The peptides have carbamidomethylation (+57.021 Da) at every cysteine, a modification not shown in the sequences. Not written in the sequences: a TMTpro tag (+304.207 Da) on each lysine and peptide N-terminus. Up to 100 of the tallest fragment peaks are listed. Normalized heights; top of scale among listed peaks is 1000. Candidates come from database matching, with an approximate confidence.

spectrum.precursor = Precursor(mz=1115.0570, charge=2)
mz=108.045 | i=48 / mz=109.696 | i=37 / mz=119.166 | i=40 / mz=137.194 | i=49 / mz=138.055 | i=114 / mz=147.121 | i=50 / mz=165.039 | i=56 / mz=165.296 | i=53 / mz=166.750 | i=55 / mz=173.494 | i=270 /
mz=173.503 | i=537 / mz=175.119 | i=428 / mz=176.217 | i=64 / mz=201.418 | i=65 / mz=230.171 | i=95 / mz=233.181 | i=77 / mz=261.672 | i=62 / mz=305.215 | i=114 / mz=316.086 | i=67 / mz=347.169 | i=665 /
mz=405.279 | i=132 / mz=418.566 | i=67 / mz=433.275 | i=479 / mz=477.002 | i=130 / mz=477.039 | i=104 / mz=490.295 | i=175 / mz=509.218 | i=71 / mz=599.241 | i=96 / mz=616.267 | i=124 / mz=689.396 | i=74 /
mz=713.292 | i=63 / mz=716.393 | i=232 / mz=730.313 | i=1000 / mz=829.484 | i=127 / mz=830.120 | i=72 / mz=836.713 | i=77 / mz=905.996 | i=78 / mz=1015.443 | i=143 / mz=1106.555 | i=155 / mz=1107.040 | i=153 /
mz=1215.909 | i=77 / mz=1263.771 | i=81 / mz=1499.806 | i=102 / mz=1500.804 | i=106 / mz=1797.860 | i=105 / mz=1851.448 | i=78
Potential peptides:
* QGPELGSQLGLDGGPGDGDR | fairly confident
Modified residues: only the fixed ones
Molecular formula: C86[13C]7H150N26[15N]2O35
Error: +0.0 ppm
Intensity explained: 59%
Backbone bonds with an ion: 9 of 19
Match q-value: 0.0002
From protein: Enhancer of mRNA-decapping protein 4 (Edc4, Q3UJB9)
Location: 790-809
Taxon: Mus musculus
Observed mass: 2228.099 Da
Peak identities:
175.119	y1+
347.169	y3+
616.267	y6+
730.313	y8+
1015.443	y11+
433.275	b1+
490.295	b2+
716.393	b4+
829.484	b5+
1499.806	b12+
599.241	y6-NH3+
713.292	y8-NH3+
405.279	a1+
1106.555	precursor-NH3++
305.215	cleaved tag
1500.804	b12+ isotope

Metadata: Sample organism: Mus musculus. The digest was prepared with trypsin. Instrument and fragmentation method: Orbitrap Fusion, HCD.